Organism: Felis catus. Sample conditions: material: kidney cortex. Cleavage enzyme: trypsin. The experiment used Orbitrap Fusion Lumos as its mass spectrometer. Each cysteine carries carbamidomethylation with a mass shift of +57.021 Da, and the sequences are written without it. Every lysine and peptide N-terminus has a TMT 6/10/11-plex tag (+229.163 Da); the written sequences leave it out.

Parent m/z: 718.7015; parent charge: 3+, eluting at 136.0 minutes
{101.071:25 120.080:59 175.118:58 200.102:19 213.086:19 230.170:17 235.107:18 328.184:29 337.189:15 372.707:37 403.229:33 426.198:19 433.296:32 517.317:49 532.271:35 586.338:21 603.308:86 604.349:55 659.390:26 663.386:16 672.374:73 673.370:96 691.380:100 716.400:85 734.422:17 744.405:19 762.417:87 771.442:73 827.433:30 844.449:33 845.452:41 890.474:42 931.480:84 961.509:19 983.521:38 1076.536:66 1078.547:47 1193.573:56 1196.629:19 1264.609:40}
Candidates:
#1 SSLSSAQADFSQLAELDR (confidence 0.99)
Elemental formula: C88[13C]4H149N24[15N]O34
Precursor error: +1.1 ppm
Matched intensity: 69%
Bonds covered: 13 of 17
Source protein: Spectrin alpha, non-erythrocytic 1 (SPTAN1, A0ABI8AFI9)
Protein positions: 2143-2160
Organism: Felis catus
Measured neutral mass: 2153.083 Da
Stretches of unproven order: S1-L3, Q12-L13, L16-D17
Ions assigned:
691.38 → b5
673.37 → b5-H2O
762.42 → b6
603.31 → y5
931.48 → y8
1076.54 → b9
120.08 → F immonium
175.12 → y1
1193.57 → y10
604.35 → b4
517.32 → b3
1078.55 → y9
890.47 → b7
1264.61 → y11
532.27 → y4
403.23 → y3
844.45 → y7
101.07 → Q immonium
586.34 → b4-H2O
200.10 → int AQ
961.51 → b8
744.41 → b6-H2O
235.11 → int FS
230.17 → cleaved tag
734.42 → a6
663.39 → a5